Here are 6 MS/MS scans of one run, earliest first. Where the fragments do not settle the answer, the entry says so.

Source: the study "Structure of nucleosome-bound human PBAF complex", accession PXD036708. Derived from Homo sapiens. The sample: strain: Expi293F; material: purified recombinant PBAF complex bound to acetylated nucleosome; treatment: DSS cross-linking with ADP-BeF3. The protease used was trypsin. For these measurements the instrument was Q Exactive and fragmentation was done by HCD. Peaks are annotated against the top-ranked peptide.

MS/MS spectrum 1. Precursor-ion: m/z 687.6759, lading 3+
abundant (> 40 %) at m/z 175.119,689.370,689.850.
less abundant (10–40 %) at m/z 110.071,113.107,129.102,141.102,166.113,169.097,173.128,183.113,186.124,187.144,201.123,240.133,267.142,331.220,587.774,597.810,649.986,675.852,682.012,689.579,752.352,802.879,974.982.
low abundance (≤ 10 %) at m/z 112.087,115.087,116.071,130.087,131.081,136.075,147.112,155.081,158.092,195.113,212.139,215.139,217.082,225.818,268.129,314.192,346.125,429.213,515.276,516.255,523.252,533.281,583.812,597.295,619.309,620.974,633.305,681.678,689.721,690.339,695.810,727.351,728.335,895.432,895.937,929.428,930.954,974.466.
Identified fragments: 112.09 = R-NH3 immonium, 158.09 = y1-NH3, 166.11 = y2(2+), 173.13 = a2, 175.12 = y1, 183.11 = b2-H2O, 201.12 = b2, 267.14 = y4(2+), 314.19 = y2-NH3, 331.22 = y2, 346.13 = int(TDE), 516.26 = y4-NH3, 523.25 = y9(2+), 533.28 = y4, 587.77 = y10(2+), 597.30 = y15(3+), 620.97 = y16(3+), 649.99 = y17(3+), 681.68 = precursor-H2O(3+), 695.81 = y12(2+), 727.35 = y6-H2O, 728.34 = y6-NH3, 752.35 = y13(2+), 802.88 = y14(2+), 895.43 = y15(2+), 895.94 = y15(2+)+i, 930.95 = y16(2+), 974.47 = y17(2+)
Putative peptide: ISAK[Carbamidomethyl]TLTDEVNSPDSDRR (probable)
Molecular formula: C83H141N27O34
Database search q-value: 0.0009
Organism: Homo sapiens
Precursor neutral mass: 2060.006 Da

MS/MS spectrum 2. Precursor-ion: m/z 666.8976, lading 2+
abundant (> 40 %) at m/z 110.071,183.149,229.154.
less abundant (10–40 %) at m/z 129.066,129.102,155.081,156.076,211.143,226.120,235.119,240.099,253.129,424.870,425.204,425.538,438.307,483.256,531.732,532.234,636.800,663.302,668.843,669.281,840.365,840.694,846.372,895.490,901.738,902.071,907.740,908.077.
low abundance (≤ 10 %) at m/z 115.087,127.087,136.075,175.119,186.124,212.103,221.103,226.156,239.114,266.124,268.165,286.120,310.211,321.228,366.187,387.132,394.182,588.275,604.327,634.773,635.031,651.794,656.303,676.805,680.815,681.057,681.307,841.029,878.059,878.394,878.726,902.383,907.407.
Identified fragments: 211.14 = y2-H2O, 226.16 = b2, 229.15 = y2, 321.23 = b3-H2O, 438.31 = b4, 895.49 = y8
Putative peptide: KPIVPQKEPSPL (outside chance)
Precursor neutral mass: 1331.781 Da

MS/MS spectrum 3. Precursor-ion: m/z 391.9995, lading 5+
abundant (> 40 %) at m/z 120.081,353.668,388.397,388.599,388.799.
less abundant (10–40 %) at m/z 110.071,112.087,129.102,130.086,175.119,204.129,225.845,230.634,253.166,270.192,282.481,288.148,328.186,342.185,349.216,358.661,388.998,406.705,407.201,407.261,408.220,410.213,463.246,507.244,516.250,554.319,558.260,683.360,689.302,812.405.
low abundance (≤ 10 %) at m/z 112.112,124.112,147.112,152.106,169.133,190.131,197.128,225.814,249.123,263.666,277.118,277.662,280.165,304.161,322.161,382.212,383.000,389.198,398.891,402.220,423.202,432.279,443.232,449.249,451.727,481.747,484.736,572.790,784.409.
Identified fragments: 110.07 = H immonium, 112.09 = R-NH3 immonium, 120.08 = F immonium, 169.13 = int(T[Dehydrated]I-CO), 175.12 = y1, 197.13 = int(T[Dehydrated]I), 204.13 = b3(2+), 230.63 = y3(2+), 249.12 = int(FE-CO), 253.17 = b2-NH3, 270.19 = b2, 277.12 = int(FE), 277.66 = b4(2+), 288.15 = y4(2+), 304.16 = y2, 342.19 = b5(2+), 353.67 = y5(2+), 388.40 = precursor-H2O(5+), 388.60 = precursor-NH3(5+), 388.80 = precursor-NH3(5+)+i, 389.00 = precursor-NH3(5+)+2i, 389.20 = precursor-NH3(5+)+3i, 406.71 = b6(2+), 410.21 = y6(2+), 443.23 = y3-NH3, 451.73 = y7(2+), 463.25 = b7(2+), 507.24 = y8-H2O(2+), 516.25 = y8(2+), 554.32 = b4, 558.26 = y4-NH3, 572.79 = y9(2+), 683.36 = b5, 689.30 = y5-NH3, 784.41 = a6, 812.41 = b6
Putative peptide: LRHFEELET[Dehydrated]IMDRER (probable)
Molecular formula: C84H134N26O26S
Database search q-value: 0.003
Organism: Homo sapiens
Precursor neutral mass: 1954.961 Da

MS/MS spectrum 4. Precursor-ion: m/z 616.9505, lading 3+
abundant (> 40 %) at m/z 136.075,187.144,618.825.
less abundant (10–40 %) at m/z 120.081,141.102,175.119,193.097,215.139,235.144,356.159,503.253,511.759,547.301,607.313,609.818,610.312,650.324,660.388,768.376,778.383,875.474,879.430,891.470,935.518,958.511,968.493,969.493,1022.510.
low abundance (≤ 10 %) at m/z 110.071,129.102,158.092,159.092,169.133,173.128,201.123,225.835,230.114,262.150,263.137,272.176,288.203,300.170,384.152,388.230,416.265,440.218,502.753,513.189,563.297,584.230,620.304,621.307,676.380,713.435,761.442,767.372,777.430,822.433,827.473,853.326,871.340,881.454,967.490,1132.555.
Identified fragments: 120.08 = F immonium, 136.08 = Y immonium, 158.09 = y1-NH3, 175.12 = y1, 193.10 = a1, 356.16 = a2, 384.15 = b2, 388.23 = y3, 440.22 = y7(2+), 503.25 = y4, 584.23 = b4, 650.32 = y5, 778.38 = y6, 853.33 = b7-H2O, 871.34 = b7, 879.43 = y7
Putative peptide: [Carbamidomethyl]-YYEAADTVTQFDNVR (favoured)
Precursor neutral mass: 1847.830 Da

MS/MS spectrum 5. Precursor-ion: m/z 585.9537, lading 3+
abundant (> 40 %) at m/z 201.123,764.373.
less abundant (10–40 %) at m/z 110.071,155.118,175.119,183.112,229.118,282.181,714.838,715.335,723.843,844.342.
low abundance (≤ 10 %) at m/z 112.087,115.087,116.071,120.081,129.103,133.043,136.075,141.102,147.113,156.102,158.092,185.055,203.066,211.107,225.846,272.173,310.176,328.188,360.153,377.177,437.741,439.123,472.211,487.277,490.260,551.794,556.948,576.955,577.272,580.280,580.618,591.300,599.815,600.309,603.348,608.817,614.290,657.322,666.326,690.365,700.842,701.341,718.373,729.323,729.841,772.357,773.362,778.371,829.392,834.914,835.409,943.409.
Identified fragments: 112.09 = R-NH3 immonium, 158.09 = y1-NH3, 175.12 = y1, 185.06 = int(SD-H2O), 201.12 = a2, 203.07 = int(SD), 211.11 = b2-H2O, 229.12 = b2, 310.18 = b3-H2O, 328.19 = b3, 360.15 = y3-NH3, 377.18 = y3, 437.74 = y7(2+), 487.28 = y8(2+), 490.26 = y4, 551.79 = y9(2+), 580.28 = precursor-NH3(3+), 580.62 = precursor-NH3(3+)+i, 599.82 = y10-H2O(2+), 600.31 = y10-NH3(2+), 603.35 = y5, 608.82 = y10(2+), 657.32 = y11(2+), 701.34 = y6-NH3, 714.84 = y12(2+), 715.34 = y12(2+)+i, 718.37 = y6, 764.37 = y13(2+)
Putative peptide: DIVDD[Dehydrated]NEVRDLISDR (uncertain); or DIVD[Dehydrated]DNEVRDLISDR (outside chance)
The fragments leave the site open.
Organism: Homo sapiens
Precursor neutral mass: 1754.839 Da

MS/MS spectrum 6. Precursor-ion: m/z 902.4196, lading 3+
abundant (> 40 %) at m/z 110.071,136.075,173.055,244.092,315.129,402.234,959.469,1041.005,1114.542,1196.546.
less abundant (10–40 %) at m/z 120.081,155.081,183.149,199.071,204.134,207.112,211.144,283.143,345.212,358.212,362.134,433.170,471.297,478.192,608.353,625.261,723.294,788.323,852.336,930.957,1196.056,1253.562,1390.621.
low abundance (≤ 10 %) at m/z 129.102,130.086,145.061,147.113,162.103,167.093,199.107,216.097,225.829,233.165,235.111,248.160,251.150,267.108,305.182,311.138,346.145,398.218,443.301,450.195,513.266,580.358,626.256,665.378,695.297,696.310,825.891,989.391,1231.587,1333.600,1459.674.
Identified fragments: 110.07 = H immonium, 120.08 = F immonium, 136.08 = Y immonium, 145.06 = a2, 155.08 = int(GP), 173.06 = b2, 183.15 = int(PI-CO), 199.11 = int(PT), 204.13 = y1, 211.14 = int(PI), 216.10 = a3, 244.09 = b3, 251.15 = int(IH), 267.11 = int(EH), 283.14 = int(YF-CO), 305.18 = y2, 311.14 = int(YF), 315.13 = b4, 358.21 = int(PIF), 398.22 = int(FIH), 402.23 = y3, 450.20 = a5, 471.30 = int(PIFI), 478.19 = b5, 513.27 = y4-H2O, 608.35 = int(PIFIH), 625.26 = b6, 723.29 = int(PEETEH), 788.32 = b7, 825.89 = y13(2+), 930.96 = y15(2+), 959.47 = y16(2+), 1041.01 = y17(2+), 1114.54 = y18(2+), 1196.06 = y19(2+), 1231.59 = y20(2+), 1253.56 = y10, 1390.62 = y11
Putative peptide: DGAAYFYGPIFIHPEETEHEPTK[Carbamidomethyl] (outside chance); or DGAAYFYGPIFIHPEETEHE[Carbamidomethyl]PTK (outside chance); or DGAAYFYGPIFIH[Carbamidomethyl]PEETEHEPTK (outside chance); or DGAAYFYGPIFIHPEETEH[Carbamidomethyl]EPTK (outside chance)
The fragments leave the site open.
Precursor neutral mass: 2704.237 Da